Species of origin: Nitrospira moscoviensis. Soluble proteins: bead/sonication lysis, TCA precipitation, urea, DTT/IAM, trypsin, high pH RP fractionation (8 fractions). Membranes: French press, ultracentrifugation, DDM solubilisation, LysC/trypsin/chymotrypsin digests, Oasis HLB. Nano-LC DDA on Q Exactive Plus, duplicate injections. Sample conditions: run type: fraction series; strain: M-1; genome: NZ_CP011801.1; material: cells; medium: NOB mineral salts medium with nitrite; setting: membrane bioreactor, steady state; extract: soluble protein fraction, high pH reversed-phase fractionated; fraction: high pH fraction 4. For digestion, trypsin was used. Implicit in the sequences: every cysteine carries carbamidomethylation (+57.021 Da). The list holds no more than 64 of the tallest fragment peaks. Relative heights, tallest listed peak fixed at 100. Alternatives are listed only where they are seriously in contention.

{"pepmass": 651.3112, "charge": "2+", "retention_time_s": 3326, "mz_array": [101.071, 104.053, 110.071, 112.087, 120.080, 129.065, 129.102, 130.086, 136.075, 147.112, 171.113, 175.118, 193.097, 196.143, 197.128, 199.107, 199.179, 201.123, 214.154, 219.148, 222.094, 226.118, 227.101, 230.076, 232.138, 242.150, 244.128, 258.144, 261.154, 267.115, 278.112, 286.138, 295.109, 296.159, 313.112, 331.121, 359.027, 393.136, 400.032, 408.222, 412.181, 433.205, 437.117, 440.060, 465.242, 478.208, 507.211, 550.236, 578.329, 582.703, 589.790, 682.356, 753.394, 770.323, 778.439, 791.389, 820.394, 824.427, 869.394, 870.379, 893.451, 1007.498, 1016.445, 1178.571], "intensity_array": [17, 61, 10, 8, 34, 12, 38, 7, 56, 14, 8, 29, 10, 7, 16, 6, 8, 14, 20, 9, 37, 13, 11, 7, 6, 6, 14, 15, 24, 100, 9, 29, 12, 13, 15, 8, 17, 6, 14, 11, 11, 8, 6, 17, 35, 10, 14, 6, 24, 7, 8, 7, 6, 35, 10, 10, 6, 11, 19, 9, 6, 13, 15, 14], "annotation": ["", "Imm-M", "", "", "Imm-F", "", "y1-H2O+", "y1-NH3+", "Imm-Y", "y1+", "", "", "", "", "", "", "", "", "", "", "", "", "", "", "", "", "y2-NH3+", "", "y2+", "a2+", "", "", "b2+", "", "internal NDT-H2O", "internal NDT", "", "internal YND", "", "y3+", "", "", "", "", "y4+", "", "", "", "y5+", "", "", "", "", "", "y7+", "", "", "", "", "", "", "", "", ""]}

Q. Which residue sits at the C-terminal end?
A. K = lysine.

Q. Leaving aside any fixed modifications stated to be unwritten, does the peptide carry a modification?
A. No.

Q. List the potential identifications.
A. MYNDTVLGFNK - secure

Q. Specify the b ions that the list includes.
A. b2.

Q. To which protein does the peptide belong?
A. Putative Nitrite oxidoreductase, beta subunit (NITMOv2_4027, A0A0K2GHK9), residues 394 to 404; it is shared, with other genes numbering 4.